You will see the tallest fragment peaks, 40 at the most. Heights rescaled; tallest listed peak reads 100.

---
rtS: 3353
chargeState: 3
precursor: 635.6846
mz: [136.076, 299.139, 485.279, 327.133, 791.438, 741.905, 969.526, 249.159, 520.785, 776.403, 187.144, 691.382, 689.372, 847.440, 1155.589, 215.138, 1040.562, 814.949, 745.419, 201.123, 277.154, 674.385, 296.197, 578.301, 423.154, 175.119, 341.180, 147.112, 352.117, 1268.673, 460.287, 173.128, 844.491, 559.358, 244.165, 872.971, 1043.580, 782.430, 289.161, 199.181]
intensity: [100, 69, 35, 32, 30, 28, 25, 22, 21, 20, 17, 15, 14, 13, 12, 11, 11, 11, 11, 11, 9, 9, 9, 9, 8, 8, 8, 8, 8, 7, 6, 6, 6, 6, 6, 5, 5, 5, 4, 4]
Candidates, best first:
1. LYTLQDKAQVADVVVSR: 99%
Formula: C84H141N23O27; Precursor mass error: -2.5 ppm; Share of listed intensity explained: 31%; Bonds covered: 8 of 16; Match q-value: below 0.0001; Protein: Fatty acid synthase (FASN, P49327); Location: 1066-1082
Fragment matches: 136.076 -> imm Y; 175.119 -> y1; 249.159 -> a2; 277.154 -> b2; 460.287 -> y4; 559.358 -> y5; 674.385 -> y6; 745.419 -> y7; 814.949 -> y15++; 844.491 -> y8; 1043.580 -> y10; 1268.673 -> y12-H2O

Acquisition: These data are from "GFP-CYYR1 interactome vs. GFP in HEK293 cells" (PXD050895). Sample origin: Homo sapiens. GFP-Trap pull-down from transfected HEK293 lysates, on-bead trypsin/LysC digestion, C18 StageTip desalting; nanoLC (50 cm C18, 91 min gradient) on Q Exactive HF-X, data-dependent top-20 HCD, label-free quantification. Conditions of this sample: strain: HEK293; material: cell lysate; extract: GFP-Trap affinity pull-down. Digestion protease: trypsin. Fragmentation was carried out by HCD, with Q Exactive HF-X as the instrument.